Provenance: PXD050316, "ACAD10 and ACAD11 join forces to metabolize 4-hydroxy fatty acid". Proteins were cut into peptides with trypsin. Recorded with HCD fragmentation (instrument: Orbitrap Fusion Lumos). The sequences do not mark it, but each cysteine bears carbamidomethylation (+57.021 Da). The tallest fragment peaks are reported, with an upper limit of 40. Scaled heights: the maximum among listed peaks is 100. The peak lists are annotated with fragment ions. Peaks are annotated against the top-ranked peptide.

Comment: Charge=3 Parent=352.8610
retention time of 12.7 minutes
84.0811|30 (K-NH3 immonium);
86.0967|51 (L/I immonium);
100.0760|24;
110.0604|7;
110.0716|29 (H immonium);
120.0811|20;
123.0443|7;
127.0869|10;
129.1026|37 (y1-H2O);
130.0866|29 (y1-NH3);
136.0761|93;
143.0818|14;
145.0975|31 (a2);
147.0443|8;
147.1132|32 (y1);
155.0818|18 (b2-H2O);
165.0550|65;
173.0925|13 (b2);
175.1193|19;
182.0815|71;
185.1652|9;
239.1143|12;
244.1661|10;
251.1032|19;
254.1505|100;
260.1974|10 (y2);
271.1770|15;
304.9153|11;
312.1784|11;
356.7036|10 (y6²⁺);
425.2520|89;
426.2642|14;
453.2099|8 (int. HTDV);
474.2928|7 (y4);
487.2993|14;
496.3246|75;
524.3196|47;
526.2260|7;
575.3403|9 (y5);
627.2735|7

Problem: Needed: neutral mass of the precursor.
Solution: The calculation (m/z − 1.00728) × 3 returns 1055.561 Da.

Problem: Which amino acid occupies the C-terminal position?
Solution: Lysine, K.

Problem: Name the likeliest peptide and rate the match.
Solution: ATATHTDVLK - 0.99

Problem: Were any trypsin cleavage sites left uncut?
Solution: None.

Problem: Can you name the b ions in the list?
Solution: b2.